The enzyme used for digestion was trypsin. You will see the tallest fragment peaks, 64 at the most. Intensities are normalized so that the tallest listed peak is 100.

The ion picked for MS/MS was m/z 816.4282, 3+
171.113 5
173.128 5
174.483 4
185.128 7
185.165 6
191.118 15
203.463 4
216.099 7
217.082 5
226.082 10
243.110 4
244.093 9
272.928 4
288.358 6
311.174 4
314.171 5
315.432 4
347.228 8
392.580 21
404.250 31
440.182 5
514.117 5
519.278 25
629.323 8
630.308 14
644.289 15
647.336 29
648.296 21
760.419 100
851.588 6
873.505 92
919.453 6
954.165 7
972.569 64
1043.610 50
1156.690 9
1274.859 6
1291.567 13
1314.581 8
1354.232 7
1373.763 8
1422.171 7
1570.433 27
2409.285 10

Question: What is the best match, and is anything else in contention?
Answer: AFDTNVASLENELAVLIQDGSIK
Posterior probability: 99%

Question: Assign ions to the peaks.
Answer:
347.23  y3 +SIK
404.25  y4 +G
519.28  y5 +D
647.34  y6 +Q
760.42  y7 +I
873.51  y8 +L
972.57  y9 +V
1043.61  y10 +A
1156.69  y11 +L
648.30  b6
919.45  b9 +ASL
1291.57  b12 +ENE
629.32  y6-H2O
630.31  y6-NH3
191.12  a2
171.11  internal-VA
185.13  internal-LA
216.10  internal-TN
217.08  internal-DT
226.08  internal-EN-H2O
244.09  internal-EN
314.17  internal-ELA

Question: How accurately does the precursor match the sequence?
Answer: The error is +1.5 ppm relative to the theoretical m/z of 816.4270.

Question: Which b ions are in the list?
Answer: b6, b9 and b12.

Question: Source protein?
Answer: Putative cop9 signalosome complex subunit (A0A3Q0KN54), residues 504 to 526.